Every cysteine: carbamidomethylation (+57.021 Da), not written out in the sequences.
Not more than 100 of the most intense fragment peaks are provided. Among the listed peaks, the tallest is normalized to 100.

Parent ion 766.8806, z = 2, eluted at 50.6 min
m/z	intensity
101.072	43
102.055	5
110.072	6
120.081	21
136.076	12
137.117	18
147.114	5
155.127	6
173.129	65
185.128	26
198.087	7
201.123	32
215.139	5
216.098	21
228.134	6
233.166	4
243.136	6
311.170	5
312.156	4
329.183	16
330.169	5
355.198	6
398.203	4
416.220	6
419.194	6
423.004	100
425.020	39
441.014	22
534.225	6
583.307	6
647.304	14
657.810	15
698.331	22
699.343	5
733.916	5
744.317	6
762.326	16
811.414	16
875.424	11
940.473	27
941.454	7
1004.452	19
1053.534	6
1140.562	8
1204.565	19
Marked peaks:
| m/z | ion |
|---|---|
| 173.129 | a2 |
| 101.072 | immonium Q |
| 201.123 | b2 |
| 185.128 | y1 |
| 698.331 | y6-64 |
| 1204.565 | y10 |
| 1004.452 | y8 |
| 811.414 | y7-64 |
| 762.326 | y6 |
| 329.183 | b3 |
| 657.810 | y11-18^2 |
| 647.304 | y5 |
| 875.424 | y7 |
| 355.198 | y3-64 |
| 583.307 | y5-64 |
| 744.317 | y6-18 |
| 534.225 | y4 |
| 419.194 | y3 |
| 416.220 | b4 |
| 311.170 | b3-18 |
| 102.055 | immonium E |
| 398.203 | b4-18 |
| 312.156 | b3-17 |
Peptide call: TVQSLEIDLDSM[+15.9949]R[+10.0083] [0.99]
Elemental formula: C56[13C]6H107N13[15N]4O25S
Precursor mass error: +2.5 ppm
Intensity explained: 52%
Bonds covered: 10 of 12
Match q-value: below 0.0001
Observed mass: 1531.747 Da

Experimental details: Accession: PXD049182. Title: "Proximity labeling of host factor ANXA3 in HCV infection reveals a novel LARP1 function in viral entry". The sample: organism: Homo sapiens; hepatitis C virus; strain: Huh7.5; material: cell lysate streptavidin pull-down; extract: biotinylated proteins, streptavidin enrichment, in-gel trypsin digest. Cleaved with trypsin. The peptide ions were fragmented by HCD; the mass spectrometer was Q Exactive.